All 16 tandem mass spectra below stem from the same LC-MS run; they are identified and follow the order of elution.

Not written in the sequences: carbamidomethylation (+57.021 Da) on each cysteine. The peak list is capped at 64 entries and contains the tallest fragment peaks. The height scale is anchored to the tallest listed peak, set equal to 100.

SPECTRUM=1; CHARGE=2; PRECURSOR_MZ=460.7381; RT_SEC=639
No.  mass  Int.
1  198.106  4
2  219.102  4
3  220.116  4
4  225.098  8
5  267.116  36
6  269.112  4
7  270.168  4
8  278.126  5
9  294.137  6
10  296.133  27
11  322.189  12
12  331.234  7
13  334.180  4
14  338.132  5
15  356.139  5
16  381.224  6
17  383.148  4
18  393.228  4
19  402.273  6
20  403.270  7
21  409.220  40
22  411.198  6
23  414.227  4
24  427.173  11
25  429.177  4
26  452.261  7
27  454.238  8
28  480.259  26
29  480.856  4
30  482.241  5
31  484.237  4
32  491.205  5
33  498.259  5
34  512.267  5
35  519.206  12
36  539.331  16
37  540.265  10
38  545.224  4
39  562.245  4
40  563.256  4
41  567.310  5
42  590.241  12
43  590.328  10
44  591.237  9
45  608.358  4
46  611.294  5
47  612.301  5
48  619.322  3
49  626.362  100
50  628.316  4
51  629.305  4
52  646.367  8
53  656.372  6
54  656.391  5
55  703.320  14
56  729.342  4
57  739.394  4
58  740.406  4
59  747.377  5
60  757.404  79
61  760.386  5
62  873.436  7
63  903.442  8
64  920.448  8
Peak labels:
internal-SH: 225.098
a2: 267.116
y5^2: 270.168
internal-HAL: 322.189
y3: 331.234
internal-MSH: 356.139
internal-HALA: 393.228
y4: 402.273
internal-SHAL: 409.220
internal-MSHA: 427.173
a4: 491.205
b4: 519.206
y5: 539.331
a5: 562.245
b5: 590.241
y6-H2O: 608.358
y6: 626.362
b6: 703.320
y7-H2O: 739.394
y7: 757.404
Matches:
1. YMSHALAK, 99%

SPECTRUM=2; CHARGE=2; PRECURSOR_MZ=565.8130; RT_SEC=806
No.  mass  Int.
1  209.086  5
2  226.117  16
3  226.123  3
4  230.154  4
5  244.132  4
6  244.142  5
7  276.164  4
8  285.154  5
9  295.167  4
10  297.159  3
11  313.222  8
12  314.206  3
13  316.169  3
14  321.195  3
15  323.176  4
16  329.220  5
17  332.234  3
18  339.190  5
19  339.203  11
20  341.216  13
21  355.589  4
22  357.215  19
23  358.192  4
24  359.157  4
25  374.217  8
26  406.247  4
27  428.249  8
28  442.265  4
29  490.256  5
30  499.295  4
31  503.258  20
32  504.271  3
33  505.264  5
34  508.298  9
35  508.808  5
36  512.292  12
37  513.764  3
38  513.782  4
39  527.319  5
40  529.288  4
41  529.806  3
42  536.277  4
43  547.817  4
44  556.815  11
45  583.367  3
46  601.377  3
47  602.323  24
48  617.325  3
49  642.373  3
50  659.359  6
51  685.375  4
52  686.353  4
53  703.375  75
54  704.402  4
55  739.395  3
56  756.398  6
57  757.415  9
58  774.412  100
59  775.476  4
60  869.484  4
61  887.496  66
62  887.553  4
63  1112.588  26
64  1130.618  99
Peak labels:
b2-H2O: 226.117
b2: 244.132
internal-KLA: 313.222
a3: 329.220
b3-H2O: 339.203
b3: 357.215
y3: 374.217
b4: 428.249
y9-H2O^2: 499.295
y4: 503.258
y9^2: 508.298
b5: 529.288
parent-H2O^2: 556.815
y5: 602.323
y6-H2O: 685.375
y6-NH3: 686.353
y6: 703.375
b7-H2O: 739.395
y7-H2O: 756.398
b7: 757.415
y7: 774.412
y8-H2O: 869.484
y8: 887.496
parent: 1130.618
Matches:
1. DKLATVEAQR, 99%

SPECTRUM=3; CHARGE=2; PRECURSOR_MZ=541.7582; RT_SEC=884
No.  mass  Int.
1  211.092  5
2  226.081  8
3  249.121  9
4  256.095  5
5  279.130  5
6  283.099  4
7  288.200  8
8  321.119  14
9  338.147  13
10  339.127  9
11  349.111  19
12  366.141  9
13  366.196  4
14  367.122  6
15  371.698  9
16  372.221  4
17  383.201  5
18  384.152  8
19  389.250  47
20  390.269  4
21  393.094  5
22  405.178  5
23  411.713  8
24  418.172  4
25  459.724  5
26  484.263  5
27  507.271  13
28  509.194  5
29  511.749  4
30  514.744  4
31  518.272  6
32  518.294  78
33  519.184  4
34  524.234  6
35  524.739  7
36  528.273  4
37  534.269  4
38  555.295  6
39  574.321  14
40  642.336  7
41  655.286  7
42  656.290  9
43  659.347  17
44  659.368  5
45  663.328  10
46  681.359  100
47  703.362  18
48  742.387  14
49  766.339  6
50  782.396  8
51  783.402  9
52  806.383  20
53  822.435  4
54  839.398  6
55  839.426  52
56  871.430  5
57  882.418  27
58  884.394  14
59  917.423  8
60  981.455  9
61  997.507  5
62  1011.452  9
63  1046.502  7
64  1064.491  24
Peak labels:
b2-H2O: 226.081
b3-H2O: 283.099
y2: 288.200
y3-NH3: 372.221
b4-H2O: 384.152
y3: 389.250
y4: 518.294
y5: 681.359
y6: 782.396
y7: 839.426
Matches:
1. ENGTYETIR, 99%

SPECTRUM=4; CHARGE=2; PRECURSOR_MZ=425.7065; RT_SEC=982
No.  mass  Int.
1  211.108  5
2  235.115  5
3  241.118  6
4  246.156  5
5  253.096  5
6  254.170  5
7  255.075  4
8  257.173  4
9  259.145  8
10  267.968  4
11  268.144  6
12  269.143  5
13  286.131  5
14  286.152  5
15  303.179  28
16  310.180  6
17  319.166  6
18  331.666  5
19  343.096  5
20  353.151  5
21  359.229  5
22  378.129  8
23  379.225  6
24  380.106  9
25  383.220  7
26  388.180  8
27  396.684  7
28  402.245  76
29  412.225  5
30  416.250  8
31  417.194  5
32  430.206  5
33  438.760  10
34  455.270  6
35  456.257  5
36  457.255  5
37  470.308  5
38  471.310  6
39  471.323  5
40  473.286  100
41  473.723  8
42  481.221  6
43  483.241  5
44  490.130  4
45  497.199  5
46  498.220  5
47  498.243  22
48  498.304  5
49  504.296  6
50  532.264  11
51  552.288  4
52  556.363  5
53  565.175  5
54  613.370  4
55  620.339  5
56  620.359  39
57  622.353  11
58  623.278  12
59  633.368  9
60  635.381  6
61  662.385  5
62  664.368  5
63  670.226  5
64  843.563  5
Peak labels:
y2-NH3: 286.152
y2: 303.179
b3: 378.129
y3: 402.245
parent-NH3^2: 417.194
y4-NH3: 456.257
y4: 473.286
y5: 620.359
Matches:
1. DDFAVQR, 95%

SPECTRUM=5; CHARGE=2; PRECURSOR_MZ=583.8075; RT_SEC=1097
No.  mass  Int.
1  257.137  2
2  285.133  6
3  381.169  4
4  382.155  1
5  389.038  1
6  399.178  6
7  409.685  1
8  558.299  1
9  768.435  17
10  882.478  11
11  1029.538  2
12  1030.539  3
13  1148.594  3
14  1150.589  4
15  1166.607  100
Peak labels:
a2: 257.137
b2: 285.133
b3-H2O: 381.169
b3-NH3: 382.155
b3: 399.178
y5: 558.299
y7: 768.435
y8: 882.478
y9: 1029.538
parent: 1166.607
Matches:
1. HFNPITPGQR, 90%

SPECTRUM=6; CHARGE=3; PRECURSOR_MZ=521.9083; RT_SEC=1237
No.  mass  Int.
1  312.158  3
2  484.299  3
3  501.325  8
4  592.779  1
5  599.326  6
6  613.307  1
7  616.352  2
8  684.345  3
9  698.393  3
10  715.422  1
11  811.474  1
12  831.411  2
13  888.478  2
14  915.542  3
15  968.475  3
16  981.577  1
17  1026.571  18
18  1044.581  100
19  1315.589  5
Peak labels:
y10^2: 592.779
y5: 613.307
y6: 684.345
y7: 831.411
y8: 968.475
y11: 1315.589
Matches:
1. TFMSEHFAHETAR, 90%
Probably mixed in: ESLVDGIRR, 2+, precursor 522.79. Ions: y4 501.325, y5 616.352, y6 715.422, y8 915.542

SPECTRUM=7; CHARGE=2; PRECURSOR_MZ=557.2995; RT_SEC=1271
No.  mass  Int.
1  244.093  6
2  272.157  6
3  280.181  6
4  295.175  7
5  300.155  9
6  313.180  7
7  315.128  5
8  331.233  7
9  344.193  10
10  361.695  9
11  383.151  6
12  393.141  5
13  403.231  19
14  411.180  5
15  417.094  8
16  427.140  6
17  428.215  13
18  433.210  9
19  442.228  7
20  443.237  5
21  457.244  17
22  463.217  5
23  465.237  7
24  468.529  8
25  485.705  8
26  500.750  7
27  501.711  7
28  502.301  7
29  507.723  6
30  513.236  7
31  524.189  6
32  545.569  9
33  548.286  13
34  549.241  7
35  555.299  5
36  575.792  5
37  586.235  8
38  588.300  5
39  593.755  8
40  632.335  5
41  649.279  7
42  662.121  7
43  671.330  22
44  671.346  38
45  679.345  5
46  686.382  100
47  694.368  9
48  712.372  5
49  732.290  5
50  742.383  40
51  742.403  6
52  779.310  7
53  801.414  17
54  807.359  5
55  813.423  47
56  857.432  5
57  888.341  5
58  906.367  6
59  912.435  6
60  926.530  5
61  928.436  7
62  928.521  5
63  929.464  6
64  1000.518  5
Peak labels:
y5^2: 295.175
internal-AQD: 315.128
y3: 403.231
b4-NH3: 411.180
b4: 428.215
y8^2: 465.237
y9^2: 500.750
y4: 502.301
parent-H2O^2: 548.286
y6: 686.382
y7: 801.414
y8-NH3: 912.435
y8: 929.464
y9: 1000.518
Matches:
1. IAQDPSVLDR, 99%
Probably mixed in: DAIAANPDIGR, 2+, precursor 556.79. Ions: b3 300.155, b5 442.228, y6 671.346, y7 742.383, y8 813.423

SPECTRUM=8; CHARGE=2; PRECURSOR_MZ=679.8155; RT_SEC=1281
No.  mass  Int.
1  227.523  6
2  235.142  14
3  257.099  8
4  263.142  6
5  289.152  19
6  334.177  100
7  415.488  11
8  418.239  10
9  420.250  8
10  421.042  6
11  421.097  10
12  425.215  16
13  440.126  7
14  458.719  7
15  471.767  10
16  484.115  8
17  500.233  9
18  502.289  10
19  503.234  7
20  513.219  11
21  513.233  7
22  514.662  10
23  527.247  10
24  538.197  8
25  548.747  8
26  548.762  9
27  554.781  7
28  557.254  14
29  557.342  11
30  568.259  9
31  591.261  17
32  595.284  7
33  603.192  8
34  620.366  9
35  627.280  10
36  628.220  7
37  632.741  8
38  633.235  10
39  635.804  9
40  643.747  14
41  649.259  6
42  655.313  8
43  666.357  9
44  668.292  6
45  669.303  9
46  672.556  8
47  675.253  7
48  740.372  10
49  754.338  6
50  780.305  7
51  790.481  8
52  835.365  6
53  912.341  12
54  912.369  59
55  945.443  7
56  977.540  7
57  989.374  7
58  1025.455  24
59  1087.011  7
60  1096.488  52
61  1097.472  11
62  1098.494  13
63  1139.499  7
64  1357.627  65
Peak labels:
a2: 235.142
b2: 263.142
b3: 334.177
y3: 425.215
y8^2: 513.233
y9^2: 548.747
y5: 668.292
y6-NH3: 780.305
y7: 912.369
y8: 1025.455
y9: 1096.488
Matches:
1. YVAIDEQDSYR, 99%

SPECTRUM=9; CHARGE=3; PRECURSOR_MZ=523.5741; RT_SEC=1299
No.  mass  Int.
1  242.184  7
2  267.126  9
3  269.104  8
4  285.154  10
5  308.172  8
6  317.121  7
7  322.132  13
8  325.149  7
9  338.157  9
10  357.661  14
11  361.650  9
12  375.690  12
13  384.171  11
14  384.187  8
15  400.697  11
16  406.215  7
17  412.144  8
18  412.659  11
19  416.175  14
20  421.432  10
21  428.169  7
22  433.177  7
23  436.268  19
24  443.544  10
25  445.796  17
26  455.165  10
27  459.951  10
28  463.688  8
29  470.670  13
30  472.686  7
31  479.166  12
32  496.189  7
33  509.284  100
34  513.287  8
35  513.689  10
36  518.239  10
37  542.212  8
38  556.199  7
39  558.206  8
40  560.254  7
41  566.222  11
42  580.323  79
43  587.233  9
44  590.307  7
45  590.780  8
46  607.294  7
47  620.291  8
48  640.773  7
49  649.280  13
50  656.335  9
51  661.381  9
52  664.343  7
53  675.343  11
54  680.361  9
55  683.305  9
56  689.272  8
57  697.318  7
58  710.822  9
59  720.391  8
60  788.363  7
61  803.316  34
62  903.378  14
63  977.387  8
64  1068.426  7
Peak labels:
b2: 269.104
b3: 416.175
y5: 509.284
y6: 580.323
b6: 689.272
y13-NH3^2: 710.822
b7: 803.316
Matches:
1. MHFASDNWAGAHPK, 90%

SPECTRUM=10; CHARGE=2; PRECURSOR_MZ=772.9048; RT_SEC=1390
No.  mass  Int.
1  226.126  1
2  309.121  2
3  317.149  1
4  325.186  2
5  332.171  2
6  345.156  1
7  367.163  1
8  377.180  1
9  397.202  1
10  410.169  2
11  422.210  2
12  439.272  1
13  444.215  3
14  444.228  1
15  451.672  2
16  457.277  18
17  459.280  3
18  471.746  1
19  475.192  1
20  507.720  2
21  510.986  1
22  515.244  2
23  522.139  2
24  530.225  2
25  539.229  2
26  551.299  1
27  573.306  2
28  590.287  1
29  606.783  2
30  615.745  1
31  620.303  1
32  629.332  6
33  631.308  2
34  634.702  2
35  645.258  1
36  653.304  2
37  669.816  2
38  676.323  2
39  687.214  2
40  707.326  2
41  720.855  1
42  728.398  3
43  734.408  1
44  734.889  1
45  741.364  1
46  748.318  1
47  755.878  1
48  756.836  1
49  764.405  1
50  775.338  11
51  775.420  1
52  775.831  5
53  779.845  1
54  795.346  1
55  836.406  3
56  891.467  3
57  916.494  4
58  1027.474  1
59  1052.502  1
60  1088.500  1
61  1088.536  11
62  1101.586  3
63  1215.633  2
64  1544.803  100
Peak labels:
internal-NPL: 325.186
b4: 444.215
y5: 457.277
y11^2: 551.299
y7: 629.332
y8: 728.398
parent-NH3^2: 764.405
y9: 891.467
b8: 916.494
b10: 1088.536
y11: 1101.586
y12: 1215.633
parent: 1544.803
Matches:
1. SKNNPLYVGDPGVGK, 90%

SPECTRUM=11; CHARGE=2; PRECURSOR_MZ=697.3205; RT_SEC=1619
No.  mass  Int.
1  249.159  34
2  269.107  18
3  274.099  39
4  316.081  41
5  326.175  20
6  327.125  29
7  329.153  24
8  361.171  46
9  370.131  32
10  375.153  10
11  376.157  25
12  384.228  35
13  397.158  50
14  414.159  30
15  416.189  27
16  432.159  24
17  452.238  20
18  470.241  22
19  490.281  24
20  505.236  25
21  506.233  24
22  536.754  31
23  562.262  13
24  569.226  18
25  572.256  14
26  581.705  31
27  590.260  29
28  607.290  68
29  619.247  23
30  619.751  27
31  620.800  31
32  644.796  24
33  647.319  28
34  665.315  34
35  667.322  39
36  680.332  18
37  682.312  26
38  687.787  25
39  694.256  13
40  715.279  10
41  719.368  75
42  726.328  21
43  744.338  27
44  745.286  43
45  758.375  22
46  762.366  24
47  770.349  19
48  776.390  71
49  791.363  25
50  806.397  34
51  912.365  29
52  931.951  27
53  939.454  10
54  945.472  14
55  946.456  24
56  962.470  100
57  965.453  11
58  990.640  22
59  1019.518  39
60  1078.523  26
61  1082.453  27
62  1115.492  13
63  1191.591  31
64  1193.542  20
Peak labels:
b3: 274.099
b4: 375.153
b5-H2O: 414.159
y4: 505.236
y6: 719.368
y7-H2O: 758.375
b8-H2O: 770.349
y7: 776.390
y8: 962.470
y11: 1191.591
Matches:
1. DSATGWGLTNESR, 99%

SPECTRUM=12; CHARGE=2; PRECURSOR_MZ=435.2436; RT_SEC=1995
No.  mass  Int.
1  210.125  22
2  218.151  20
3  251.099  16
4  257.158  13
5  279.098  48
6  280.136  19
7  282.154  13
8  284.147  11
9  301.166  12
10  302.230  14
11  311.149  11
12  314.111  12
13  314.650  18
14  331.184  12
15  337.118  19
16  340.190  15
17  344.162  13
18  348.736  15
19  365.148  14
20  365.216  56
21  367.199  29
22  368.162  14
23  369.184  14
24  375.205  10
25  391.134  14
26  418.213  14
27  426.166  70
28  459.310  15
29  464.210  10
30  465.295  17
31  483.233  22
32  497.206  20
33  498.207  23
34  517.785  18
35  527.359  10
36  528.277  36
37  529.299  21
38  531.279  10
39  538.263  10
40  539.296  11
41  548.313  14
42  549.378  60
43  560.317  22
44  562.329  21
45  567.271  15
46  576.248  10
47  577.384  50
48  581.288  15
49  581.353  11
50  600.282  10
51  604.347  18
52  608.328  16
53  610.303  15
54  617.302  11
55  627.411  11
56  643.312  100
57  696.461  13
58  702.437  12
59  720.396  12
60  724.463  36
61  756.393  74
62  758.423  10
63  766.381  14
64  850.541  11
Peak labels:
y2: 218.151
y3: 365.216
internal-DYF: 426.166
internal-DYFA: 497.206
y4: 528.277
y5: 643.312
y6: 756.393
Matches:
1. LLDYFAK, 99%

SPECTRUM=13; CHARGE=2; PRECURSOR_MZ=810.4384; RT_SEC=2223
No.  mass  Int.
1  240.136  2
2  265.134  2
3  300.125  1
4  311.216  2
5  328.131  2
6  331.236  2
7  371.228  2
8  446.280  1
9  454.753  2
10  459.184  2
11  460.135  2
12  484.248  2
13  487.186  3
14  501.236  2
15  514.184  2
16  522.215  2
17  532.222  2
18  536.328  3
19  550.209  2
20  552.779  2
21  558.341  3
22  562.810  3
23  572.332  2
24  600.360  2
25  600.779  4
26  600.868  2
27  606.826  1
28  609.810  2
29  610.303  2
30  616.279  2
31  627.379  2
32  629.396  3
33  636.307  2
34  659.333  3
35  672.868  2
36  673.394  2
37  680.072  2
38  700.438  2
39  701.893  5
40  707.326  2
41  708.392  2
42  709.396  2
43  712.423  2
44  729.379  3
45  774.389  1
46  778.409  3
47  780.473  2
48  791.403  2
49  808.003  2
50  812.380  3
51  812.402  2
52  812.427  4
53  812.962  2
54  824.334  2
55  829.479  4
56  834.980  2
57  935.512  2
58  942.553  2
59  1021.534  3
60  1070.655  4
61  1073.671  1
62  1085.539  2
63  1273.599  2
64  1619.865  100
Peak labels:
y3: 331.236
b5: 550.209
b10^2: 552.779
y11^2: 600.360
b11^2: 609.810
y6: 629.396
b12-H2O^2: 636.307
y7: 700.438
y13^2: 708.392
b7: 791.403
y8: 829.479
y9: 942.553
y10: 1070.655
parent: 1619.865
Matches:
1. GFTDEKIEALNAALK, 90%

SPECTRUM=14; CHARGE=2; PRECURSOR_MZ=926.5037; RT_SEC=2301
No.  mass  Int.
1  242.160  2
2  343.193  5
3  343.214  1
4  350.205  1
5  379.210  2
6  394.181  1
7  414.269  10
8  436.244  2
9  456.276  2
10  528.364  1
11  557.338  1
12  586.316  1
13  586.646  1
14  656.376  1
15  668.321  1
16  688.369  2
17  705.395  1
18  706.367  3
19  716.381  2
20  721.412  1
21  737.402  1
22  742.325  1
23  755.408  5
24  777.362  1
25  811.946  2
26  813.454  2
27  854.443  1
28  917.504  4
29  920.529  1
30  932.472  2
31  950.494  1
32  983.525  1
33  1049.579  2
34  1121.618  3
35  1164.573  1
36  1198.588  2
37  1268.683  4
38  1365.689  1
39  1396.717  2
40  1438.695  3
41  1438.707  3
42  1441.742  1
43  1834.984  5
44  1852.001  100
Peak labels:
b3: 343.193
y4: 414.269
b4: 456.276
y13^2: 755.408
y14^2: 811.946
parent-H2O^2: 917.504
y8: 920.529
b8: 932.472
y9: 1049.579
y12: 1396.717
b12: 1438.707
parent: 1852.001
Matches:
1. TQLLEFAEQHQIPVAK, 90%

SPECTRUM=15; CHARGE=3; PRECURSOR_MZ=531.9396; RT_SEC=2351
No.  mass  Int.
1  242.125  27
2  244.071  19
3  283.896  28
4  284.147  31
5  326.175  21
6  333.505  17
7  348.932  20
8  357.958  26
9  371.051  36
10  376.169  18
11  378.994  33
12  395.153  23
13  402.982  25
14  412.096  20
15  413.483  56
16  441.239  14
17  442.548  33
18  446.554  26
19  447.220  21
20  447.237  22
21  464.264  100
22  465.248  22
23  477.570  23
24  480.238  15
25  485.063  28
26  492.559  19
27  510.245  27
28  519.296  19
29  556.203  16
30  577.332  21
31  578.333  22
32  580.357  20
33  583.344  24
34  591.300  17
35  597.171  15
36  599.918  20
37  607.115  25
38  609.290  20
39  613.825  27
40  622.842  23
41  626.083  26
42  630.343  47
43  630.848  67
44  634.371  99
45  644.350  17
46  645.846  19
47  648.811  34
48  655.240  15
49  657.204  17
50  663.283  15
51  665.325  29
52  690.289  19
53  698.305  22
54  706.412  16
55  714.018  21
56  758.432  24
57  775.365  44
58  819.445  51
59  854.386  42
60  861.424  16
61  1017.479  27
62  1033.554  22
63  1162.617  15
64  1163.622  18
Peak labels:
internal-PETL: 441.239
y4-NH3: 447.237
y4: 464.264
y12^2: 630.343
y12^2 isotope: 630.848
y6: 634.371
b7: 775.365
y8: 819.445
b10: 1017.479
y11: 1162.617
y11 isotope: 1163.622
Matches:
1. GNYPETLNAGIAAFR, 90%

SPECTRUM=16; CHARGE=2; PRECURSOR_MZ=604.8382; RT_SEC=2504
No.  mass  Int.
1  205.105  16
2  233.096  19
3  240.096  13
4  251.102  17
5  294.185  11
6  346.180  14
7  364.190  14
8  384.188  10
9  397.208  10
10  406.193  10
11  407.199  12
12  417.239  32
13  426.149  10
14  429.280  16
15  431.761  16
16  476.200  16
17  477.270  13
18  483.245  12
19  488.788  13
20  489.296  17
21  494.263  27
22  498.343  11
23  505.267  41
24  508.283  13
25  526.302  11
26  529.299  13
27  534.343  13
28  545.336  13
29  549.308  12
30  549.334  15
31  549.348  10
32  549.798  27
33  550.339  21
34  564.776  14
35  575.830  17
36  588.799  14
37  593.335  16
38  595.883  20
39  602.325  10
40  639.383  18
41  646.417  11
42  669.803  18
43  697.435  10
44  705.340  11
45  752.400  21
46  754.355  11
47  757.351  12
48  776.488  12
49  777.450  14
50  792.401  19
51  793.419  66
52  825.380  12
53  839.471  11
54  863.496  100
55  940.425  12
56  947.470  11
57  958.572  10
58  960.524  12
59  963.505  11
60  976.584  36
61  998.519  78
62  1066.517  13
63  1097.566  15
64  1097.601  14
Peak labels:
b2: 233.096
b3: 346.180
y9^2: 488.788
y5: 549.334
y8: 863.496
y9-H2O: 958.572
b9: 963.505
y9: 976.584
Matches:
1. TMISNIFVGVK, 90%
Probably mixed in: LVEYLVAEFK, 2+, precursor 605.84. Ions: y4 494.263, b4 505.267, y5 593.335, y8 998.519

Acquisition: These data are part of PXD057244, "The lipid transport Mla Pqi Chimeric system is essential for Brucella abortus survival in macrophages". The sample was prepared from Brucella abortus. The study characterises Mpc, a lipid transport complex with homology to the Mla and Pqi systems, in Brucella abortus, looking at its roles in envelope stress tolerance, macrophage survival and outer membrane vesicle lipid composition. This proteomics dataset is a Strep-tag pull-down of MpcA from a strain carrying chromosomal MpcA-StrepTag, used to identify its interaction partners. Recorded for this sample: material: cell lysate; extract: Strep-tag affinity pull-down of MpcA (MagStrep XT beads). The proteins were cleaved with trypsin. Data were collected on timsTOF Pro.